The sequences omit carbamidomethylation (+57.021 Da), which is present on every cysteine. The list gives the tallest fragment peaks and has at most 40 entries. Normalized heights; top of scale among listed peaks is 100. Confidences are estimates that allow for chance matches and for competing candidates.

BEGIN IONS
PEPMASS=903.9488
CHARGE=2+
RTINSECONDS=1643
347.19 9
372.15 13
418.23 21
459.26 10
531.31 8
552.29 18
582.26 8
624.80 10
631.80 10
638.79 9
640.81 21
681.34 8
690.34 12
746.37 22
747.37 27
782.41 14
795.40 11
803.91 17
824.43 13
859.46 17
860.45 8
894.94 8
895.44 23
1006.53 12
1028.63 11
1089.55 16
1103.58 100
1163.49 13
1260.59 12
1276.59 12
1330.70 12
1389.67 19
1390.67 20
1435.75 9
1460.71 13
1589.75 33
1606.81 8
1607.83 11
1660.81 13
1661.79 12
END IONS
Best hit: NEQYEDLRDIIAEAK
Confidence: very high, 99%
Chemical formula: C77H123N21O29 | Calculated mass: 1805.8796 Da | Precursor error: +1.9 ppm | Matched intensity: 40% | Bonds covered: 9 of 14 | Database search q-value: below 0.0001 | Residues whose order the peaks leave open: N1-E2, Y4-D6, L7-D9
Fragment assignments: y3 (347.19), y4 (418.23), y5 (531.31), y9 (1028.63), y12 (1435.75), y13^2 (782.41), b3 (372.15), b9 (1163.49), b9^2 (582.26), b10 (1276.59), b10^2 (638.79), b11 (1389.67), b12 (1460.71), b13 (1589.75), b14 (1660.81), p-H2O^2 (894.94), p-NH3^2 (895.44), b11 isotope (1390.67)

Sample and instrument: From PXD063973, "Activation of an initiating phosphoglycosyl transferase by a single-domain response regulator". Organism of origin: Myxococcus xanthus DK 1622. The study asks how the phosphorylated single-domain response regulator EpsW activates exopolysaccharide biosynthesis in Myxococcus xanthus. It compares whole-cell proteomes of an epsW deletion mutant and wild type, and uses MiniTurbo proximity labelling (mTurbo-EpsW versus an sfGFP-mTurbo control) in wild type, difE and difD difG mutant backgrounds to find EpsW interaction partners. The digestion used trypsin. Instrument = Orbitrap Exploris 480; fragmentation = HCD.